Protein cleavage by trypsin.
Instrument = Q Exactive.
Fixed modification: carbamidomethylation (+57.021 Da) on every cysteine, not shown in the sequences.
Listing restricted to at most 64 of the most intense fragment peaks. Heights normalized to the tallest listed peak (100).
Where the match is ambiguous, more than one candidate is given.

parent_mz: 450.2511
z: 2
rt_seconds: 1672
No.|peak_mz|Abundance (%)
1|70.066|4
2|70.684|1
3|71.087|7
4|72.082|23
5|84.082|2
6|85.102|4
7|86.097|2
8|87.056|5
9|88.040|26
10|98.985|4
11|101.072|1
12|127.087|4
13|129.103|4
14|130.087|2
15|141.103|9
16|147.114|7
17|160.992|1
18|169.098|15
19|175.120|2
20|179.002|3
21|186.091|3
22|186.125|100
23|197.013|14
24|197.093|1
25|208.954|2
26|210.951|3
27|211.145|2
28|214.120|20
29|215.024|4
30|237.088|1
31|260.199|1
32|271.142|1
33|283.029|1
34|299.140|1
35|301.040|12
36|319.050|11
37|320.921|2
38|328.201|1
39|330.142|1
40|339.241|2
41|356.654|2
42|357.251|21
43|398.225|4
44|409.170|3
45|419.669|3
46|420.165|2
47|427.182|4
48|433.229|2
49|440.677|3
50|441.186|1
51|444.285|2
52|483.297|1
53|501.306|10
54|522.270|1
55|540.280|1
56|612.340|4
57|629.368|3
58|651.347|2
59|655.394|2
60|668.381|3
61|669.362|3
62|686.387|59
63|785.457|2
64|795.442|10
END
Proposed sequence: NVGQGSPLK
Estimated confidence: 0.99
Alternatives: -
PTMs: none | Formula: C38H66N12O13 | Calculated monoisotopic mass: 898.4872 Da | Mass error: +0.5 ppm | Matched intensity: 63% | Bond coverage: 8 of 8 | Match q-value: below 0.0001 | Observed mass: 898.488 Da | Order not fixed by the main ion series: none
What each peak is:
70.07  immonium P
72.08  immonium V
84.08  immonium K-NH3
86.10  immonium L/I
87.06  a1
101.07  immonium Q
129.10  y1-H2O
130.09  y1-NH3
147.11  y1
186.09  internal-GQ
186.13  a2
197.09  b2-NH3
211.15  internal-PL
214.12  b2
260.20  y2
271.14  b3
330.14  internal-GQGS
339.24  y3-H2O
357.25  y3
444.29  y4
483.30  y5-H2O
501.31  y5
612.34  y6-NH3
629.37  y6
668.38  y7-H2O
669.36  y7-NH3
686.39  y7
785.46  y8